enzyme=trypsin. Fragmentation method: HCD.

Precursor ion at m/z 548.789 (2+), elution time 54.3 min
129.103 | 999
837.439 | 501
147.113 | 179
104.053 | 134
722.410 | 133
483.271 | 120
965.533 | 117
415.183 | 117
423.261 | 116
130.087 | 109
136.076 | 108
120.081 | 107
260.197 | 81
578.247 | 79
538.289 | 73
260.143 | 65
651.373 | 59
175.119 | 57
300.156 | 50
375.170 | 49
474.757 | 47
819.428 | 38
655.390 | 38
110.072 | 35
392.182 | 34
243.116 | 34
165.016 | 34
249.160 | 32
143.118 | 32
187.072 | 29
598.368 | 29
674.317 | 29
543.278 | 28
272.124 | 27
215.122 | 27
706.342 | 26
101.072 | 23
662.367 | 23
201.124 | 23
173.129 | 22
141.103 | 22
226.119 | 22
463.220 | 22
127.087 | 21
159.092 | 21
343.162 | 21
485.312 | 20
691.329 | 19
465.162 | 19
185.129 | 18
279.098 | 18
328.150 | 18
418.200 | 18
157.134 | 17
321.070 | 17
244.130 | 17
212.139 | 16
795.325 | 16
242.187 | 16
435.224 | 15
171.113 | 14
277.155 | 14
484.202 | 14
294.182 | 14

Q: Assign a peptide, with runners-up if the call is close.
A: MKDALDYLK (confident)

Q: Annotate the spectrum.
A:
y1: 147.113
y2: 260.197
y3: 423.261
y4: 538.289
y5: 651.373
y6: 722.410
y7: 837.439
y8: 965.533
y8^2: 483.271
b2: 260.143
b3: 375.170
b6: 674.317
y1-H2O: 129.103
y1-NH3: 130.087
y2-H2O: 242.187
y7-H2O: 819.428
y8-NH3^2: 474.757
b2-NH3: 243.116
int. AL-CO: 157.134
int. AL: 185.129
int. DA: 187.072
int. KD: 244.130
int. YL-CO: 249.160
int. YL: 277.155
int. DY: 279.098
int. DAL: 300.156
int. LDY: 392.182
int. DALD: 415.183
int. ALDY: 463.220
immonium M: 104.053
immonium Y: 136.076

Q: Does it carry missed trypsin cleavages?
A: 1; cleavage was missed after K2.

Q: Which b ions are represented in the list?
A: b2, b3 and b6.

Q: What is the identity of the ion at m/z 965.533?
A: The ion y8 gives the peak at m/z 965.533; it corresponds to the last 8 residues (KDALDYLK), charge 1+.

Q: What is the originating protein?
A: Antiviral innate immune response receptor RIG-I (RIGI, O95786), residues 560 to 568.